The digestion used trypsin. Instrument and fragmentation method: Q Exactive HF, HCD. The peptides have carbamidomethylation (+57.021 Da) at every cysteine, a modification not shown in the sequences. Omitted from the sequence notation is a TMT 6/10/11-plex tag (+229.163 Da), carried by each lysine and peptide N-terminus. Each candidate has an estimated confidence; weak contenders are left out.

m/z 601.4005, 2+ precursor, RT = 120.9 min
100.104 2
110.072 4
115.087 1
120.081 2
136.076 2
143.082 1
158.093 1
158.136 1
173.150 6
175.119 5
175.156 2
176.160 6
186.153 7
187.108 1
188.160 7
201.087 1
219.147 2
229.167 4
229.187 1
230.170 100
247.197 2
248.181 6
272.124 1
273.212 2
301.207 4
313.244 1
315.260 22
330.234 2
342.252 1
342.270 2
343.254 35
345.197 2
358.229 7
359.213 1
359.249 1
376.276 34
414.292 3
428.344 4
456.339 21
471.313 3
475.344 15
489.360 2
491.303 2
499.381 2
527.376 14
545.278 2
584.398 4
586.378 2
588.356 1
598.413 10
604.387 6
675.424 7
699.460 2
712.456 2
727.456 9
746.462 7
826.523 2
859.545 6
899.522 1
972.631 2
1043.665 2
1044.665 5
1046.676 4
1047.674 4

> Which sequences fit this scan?
LLAAEVK
Conf.: 98%

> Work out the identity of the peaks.
y1 376.276, y2 475.344, y3 604.387, y4 675.424, y5 746.462, y6 859.545, b1 343.254, b2 456.339, b3 527.376, b4 598.413, b5 727.456, b6 826.523, y1-17 359.249, y3-18 586.378, a1 315.260, a2 428.344, a3 499.381, a5 699.460, internal-AA-28 115.087, internal-AA 143.082, internal-AE 201.087, internal-AAE 272.124, cleaved tag 230.170